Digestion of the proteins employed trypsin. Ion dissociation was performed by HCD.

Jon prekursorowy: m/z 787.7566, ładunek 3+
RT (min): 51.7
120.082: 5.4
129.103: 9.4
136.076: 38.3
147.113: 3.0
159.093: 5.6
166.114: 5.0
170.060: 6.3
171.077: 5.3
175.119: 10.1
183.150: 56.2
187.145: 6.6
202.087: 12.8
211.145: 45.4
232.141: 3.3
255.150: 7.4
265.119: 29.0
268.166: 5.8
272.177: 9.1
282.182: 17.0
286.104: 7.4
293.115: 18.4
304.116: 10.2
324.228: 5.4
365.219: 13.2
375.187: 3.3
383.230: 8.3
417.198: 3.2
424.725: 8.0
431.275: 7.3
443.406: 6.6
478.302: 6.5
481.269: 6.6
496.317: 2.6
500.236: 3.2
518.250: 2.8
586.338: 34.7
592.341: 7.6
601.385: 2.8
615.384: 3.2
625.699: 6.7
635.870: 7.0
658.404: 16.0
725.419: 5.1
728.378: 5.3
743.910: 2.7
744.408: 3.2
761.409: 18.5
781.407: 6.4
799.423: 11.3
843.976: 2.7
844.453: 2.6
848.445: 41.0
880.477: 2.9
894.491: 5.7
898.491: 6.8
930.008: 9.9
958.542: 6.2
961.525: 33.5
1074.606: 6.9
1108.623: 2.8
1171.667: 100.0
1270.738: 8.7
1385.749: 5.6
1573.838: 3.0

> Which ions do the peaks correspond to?
175.119 [y1 +R]; 601.385 [y6]; 761.409 [y7 +C[Carbamidomethyl]]; 848.445 [y8 +S]; 424.725 [y8++]; 961.525 [y9 +L]; 481.269 [y9++]; 1074.606 [y10 +I]; 1171.667 [y11 +P]; 586.338 [y11++]; 1270.738 [y12 +V]; 635.870 [y12++]; 1385.749 [y13 +D]; 743.910 [y14++ +T]; 1573.838 [y15 +S]; 843.976 [y16++ +L]; 894.491 [y17++ +T]; 930.008 [y18++ +A]; 293.115 [b2 +YE]; 265.119 [a2]; 183.150 [internal-PL-CO]; 211.145 [internal-PL]; 282.182 [internal-PLA]; 286.104 [internal-STD-H2O]; 304.116 [internal-STD]; 324.228 [internal-PIL]; 383.230 [internal-PLAT]; 417.198 [internal-LSTD]; 496.317 [internal-PLATL]; 136.076 [immonium Y]; 744.408 [y14++ 13C]

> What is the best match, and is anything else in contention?
YEPLATLSTDVPILSC[Carbamidomethyl]GGLAKR
Estimated probability: 98%

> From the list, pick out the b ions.
b2.

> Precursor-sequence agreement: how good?
theoretical_mz=787.7543; error=+3.0 ppm.

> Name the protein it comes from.
Tyrosine aminotransferase (TAT, P17735), residues 260 to 281.

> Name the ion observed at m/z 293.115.
The ion b2 accounts for m/z 293.115: the first 2 residues (YE), charge 1+.